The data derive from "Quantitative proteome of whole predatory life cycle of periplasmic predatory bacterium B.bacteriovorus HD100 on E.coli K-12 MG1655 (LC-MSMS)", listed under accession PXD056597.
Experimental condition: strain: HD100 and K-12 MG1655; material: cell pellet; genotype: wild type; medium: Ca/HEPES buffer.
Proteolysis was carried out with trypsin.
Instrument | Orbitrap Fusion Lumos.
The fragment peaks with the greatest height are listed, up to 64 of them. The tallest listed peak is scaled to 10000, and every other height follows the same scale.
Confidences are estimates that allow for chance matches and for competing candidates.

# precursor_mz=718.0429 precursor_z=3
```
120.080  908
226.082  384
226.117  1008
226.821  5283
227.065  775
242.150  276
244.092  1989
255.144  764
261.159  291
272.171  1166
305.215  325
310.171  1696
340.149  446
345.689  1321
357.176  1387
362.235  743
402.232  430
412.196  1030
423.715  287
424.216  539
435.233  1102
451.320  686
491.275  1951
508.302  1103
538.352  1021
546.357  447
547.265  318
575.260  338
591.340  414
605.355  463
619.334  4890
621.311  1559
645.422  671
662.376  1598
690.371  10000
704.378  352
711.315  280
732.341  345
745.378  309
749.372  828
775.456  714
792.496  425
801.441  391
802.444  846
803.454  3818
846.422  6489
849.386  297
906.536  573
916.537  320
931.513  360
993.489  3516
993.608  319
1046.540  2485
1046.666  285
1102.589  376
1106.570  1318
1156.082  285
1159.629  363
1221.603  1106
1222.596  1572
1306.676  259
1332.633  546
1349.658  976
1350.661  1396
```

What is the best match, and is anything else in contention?
[TMTpro]-GEQAIQDIFPQWYPR (confidence 99%)

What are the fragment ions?
272.171 [y2 +PR]; 435.233 [y3 +Y]; 621.311 [y4 +W]; 749.372 [y5 +Q]; 846.422 [y6 +P]; 423.715 [y6++]; 993.489 [y7 +F]; 1106.570 [y8 +I]; 1221.603 [y9 +D]; 1349.658 [y10 +Q]; 362.235 [b1 +[TMTpro]-G]; 491.275 [b2 +E]; 619.334 [b3 +Q]; 690.371 [b4 +A]; 803.454 [b5 +I]; 931.513 [b6 +Q]; 1046.540 [b7 +D]; 1159.629 [b8 +I]; 255.144 [y2-NH3]; 732.341 [y5-NH3]; 1332.633 [y10-NH3]; 591.340 [a3]; 662.376 [a4]; 775.456 [a5]; 226.117 [internal PQ]; 242.150 [internal IQ]; 244.092 [internal QD]; 261.159 [internal IF]; 357.176 [internal IQD]; 412.196 [internal PQW]; 575.260 [internal PQWY]; 120.080 [F immonium]; 305.215 [tag ion]; 1222.596 [y9 13C]; 1350.661 [y10 13C]

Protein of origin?
Similar to transcriptional regulator (MarR family) (Bd3057, Q6MIU1), residues 126 to 140.

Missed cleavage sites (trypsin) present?
Zero missed sites.

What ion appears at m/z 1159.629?
What appears at m/z 1159.629 is b8, namely the first 8 residues (GEQAIQDI), charge 1+.